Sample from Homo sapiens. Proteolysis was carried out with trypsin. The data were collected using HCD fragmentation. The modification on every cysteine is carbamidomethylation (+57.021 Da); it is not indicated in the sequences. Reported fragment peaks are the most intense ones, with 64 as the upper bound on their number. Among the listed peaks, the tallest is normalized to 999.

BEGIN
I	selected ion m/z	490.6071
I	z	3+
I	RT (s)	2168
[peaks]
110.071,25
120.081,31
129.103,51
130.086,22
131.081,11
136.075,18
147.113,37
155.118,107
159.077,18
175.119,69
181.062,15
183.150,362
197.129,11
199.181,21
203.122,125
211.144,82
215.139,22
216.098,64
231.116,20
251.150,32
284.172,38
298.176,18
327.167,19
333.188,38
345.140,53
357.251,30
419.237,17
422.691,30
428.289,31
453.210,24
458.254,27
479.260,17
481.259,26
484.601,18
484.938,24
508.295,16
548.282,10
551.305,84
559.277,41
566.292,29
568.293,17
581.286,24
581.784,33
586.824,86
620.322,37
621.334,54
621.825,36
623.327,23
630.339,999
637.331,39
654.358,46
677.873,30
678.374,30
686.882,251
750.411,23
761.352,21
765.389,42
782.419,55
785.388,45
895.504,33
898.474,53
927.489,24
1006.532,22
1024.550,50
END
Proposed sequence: PISASVLSRPEASR
Match confidence: 99%
Mods: none; Chemical formula: C62H108N20O21; Calculated mass: 1468.7998 Da; Intensity explained: 61%; Taxon: Homo sapiens; Observed mass: 1468.799 Da; Order not shown by the fragments: S5-V6, L7-E11, A12-S13
Annotated peaks:
630.339: y12(2+)
183.150: a2
686.882: y13(2+)
586.824: y11(2+)
551.305: y10(2+)
211.144: b2
175.119: y1
621.334: y12-H2O(2+)
898.474: y8-NH3
785.388: y7-NH3
333.188: y3
621.825: y12-NH3(2+)
678.374: y13-NH3(2+)
677.873: y13-H2O(2+)
458.254: y8(2+)
484.938: parent-H2O(3+) M+1
484.601: parent-H2O(3+)
159.077: SA internal
298.176: b3
131.081: SA-CO internal